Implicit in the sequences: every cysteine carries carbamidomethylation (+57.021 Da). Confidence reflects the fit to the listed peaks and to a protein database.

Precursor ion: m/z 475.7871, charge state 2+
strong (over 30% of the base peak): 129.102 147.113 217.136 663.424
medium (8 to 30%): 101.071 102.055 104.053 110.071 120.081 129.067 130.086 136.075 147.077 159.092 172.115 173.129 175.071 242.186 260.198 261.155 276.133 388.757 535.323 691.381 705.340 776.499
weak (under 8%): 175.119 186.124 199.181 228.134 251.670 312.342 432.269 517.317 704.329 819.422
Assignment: SSIKFQLK (99%)
Formula: C44H75N11O12
Calculated monoisotopic mass: 949.5597 Da
Precursor mass error: -0.0 ppm
Bonds covered: 6 of 7
Peak annotations:
147.113 → y1
260.198 → y2
535.323 → y4
663.424 → y5
776.499 → y6
388.757 → y6^2
432.269 → y7^2
175.071 → b2
691.381 → b6
129.102 → y1-H2O
130.086 → y1-NH3
242.186 → y2-H2O
517.317 → y4-H2O
147.077 → a2
276.133 → internal-FQ
101.071 → immonium Q
120.081 → immonium F

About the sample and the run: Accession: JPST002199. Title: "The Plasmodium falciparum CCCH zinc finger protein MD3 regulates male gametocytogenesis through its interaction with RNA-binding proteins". Sample conditions: organism: Plasmodium falciparum. Enzyme used for proteolysis: trypsin. Fragmentation technique: HCD.